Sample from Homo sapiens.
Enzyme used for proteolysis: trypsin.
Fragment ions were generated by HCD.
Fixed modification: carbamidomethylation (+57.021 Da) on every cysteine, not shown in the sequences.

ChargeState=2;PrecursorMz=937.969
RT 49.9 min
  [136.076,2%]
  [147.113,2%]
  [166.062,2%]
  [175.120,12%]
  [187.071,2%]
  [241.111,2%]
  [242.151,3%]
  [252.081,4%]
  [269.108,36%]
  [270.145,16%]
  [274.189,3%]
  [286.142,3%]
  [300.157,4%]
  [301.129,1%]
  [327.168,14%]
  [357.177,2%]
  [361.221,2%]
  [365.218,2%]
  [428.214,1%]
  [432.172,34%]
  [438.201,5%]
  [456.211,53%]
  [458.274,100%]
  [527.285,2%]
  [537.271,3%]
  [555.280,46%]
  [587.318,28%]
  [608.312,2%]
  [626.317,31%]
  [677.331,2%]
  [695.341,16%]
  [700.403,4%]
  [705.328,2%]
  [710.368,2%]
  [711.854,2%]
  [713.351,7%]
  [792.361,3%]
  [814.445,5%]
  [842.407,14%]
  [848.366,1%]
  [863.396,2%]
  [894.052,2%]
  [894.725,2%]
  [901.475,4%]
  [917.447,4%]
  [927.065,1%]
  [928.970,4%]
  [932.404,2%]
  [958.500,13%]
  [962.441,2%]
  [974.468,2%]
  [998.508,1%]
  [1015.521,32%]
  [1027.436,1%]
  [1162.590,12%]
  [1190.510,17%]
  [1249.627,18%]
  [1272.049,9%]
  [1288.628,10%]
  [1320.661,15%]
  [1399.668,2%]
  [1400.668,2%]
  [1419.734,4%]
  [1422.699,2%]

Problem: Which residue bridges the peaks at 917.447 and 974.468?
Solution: The spacing of 57.021 matches glycine (G), whose residue mass is 57.021.

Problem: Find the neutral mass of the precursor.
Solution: Subtract 1.00728 from the m/z and multiply the result by 2: 1873.923 Da.

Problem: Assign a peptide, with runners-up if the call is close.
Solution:
1. (+43.01)-Q(+0.98)LGEVAAFGGSNIEPSVR, probability 0.99

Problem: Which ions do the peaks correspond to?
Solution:
- 175.120: y1
- 187.071: internal GE
- 242.151: internal VAA
- 274.189: y2
- 286.142: b2
- 300.157: internal LGE
- 357.177: internal NIE
- 361.221: y3
- 458.274: y4
- 587.318: y5
- 608.312: y12-H2O(2+)
- 695.341: b7-H2O
- 700.403: y6
- 713.351: b7
- 814.445: y7
- 842.407: b8-H2O
- 901.475: y8
- 917.447: b9
- 928.970: parent-H2O(2+)
- 958.500: y9
- 974.468: b10
- 1015.521: y10
- 1162.590: y11
- 1288.628: b13
- 1399.668: b14-H2O
- 1400.668: b14-H2O M+1

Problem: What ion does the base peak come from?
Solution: m/z 458.274 is assigned as y4, that is, the last 4 residues (PSVR), charge 1+.

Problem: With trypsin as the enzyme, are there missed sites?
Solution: No, none.